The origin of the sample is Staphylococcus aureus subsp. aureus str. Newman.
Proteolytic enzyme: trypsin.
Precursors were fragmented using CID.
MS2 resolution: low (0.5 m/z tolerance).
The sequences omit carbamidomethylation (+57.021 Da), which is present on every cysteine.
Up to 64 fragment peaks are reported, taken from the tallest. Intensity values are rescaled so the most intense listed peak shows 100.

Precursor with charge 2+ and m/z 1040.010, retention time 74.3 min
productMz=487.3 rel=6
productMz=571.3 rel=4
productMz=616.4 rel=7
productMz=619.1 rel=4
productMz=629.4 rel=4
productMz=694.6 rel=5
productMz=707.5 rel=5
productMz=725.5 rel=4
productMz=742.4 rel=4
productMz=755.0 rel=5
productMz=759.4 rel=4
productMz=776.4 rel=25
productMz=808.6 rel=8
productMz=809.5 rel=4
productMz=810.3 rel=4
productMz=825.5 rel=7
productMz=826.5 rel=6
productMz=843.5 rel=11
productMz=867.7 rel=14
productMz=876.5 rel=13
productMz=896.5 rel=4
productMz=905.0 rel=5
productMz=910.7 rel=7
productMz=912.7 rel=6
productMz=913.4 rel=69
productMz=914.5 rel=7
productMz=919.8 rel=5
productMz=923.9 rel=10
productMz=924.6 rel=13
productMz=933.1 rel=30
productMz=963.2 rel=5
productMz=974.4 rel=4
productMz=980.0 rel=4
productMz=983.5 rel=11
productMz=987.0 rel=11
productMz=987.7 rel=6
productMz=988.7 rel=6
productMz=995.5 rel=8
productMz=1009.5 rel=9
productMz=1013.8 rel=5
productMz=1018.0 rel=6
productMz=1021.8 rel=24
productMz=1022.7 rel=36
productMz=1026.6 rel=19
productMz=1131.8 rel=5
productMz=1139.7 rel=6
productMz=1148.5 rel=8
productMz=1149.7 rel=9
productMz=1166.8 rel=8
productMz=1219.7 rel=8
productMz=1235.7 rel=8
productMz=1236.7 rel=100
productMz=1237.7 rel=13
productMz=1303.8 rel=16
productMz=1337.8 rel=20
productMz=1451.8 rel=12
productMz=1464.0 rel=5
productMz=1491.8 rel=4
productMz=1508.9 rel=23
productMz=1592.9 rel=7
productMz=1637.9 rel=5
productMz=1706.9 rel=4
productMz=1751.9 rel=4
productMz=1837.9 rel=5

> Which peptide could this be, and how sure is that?
LTLNEGNTPLIHCENMSK[Label:13C(6)15N(2)] (99%)

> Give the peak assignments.
ion	m/z
y4+	487.3
b5+	571.3
y5+	616.4
y10++	619.1
b7-NH3+	725.5
b7+	742.4
y13++	755.0
y6-NH3+	759.4
y6+	776.4
b8-H2O+	825.5
b8+	843.5
y15-H2O++	867.7
y15++	876.5
y7-NH3+	896.5
y7+	913.4
y7+ isotope	914.5
y16++	933.1
y17++	983.5
y8-NH3+	1009.5
y8+	1026.6
y9+	1139.7
b11-NH3+	1149.7
b11+	1166.8
y10-NH3+	1219.7
y10+	1236.7
y10+ isotope	1237.7
b12+	1303.8
y11+	1337.8
y12+	1451.8
b13+	1464.0
y13-NH3+	1491.8
y13+	1508.9
b14+	1592.9
y14+	1637.9
b15+	1706.9
y15+	1751.9
b16+	1837.9